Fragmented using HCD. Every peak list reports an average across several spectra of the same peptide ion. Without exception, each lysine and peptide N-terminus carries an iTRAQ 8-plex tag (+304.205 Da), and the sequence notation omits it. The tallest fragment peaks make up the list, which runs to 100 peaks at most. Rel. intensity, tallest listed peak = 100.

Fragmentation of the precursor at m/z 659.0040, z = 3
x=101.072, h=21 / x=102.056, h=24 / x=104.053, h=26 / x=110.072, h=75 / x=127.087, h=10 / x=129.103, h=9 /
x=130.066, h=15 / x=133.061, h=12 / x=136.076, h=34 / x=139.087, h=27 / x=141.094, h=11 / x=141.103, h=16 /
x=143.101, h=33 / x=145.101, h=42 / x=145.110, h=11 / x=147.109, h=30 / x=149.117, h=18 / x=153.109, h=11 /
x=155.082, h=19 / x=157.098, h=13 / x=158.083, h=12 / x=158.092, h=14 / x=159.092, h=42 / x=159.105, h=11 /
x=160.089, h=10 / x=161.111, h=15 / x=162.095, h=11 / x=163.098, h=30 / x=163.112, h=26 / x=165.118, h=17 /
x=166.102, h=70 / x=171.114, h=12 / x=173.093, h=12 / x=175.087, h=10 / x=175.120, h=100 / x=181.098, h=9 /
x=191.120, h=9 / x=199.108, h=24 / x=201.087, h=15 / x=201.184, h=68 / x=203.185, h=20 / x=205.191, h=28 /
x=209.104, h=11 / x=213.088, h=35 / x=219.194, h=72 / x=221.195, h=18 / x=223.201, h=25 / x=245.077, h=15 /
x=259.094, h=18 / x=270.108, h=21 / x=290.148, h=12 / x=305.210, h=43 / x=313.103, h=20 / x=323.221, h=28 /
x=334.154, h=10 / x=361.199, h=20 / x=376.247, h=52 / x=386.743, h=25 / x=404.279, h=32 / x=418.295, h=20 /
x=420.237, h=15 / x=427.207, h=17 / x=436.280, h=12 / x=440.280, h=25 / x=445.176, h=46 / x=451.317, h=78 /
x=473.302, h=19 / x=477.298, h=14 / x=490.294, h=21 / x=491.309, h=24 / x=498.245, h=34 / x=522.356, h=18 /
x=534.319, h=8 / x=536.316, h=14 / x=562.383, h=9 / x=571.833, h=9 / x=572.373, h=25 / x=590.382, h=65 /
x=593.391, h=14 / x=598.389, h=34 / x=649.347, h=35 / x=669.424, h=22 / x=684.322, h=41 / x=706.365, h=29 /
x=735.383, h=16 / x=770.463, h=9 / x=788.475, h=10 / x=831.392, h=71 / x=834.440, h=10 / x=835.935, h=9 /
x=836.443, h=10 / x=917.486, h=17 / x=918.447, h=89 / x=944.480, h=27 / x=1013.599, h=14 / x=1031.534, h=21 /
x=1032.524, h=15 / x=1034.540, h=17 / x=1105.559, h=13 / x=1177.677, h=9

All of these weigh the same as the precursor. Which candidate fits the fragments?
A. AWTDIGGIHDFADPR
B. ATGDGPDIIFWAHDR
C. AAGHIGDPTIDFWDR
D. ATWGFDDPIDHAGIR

ATGDGPDIIFWAHDR, choice B. Totals of matched b and y ions: 2 for A, 14 for B, 3 for C and 3 for D.

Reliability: very high
Assigned peaks: 175.120: y1; 918.447: b7; 110.072: imm(H); 831.392: y6; 376.247: b1; 305.210: tag ion; 159.092: imm(W); 684.322: y5; 649.347: b4; 498.245: y4; 706.365: b5; 944.480: y7; 270.108: DGP internal; 1031.534: b8; 427.207: y3; 1032.524: b8 isotope; 477.298: b2; 158.092: y1-NH3; 290.148: y2; 334.154: y5-NH3++; 834.440: b13-H2O++; 534.319: b3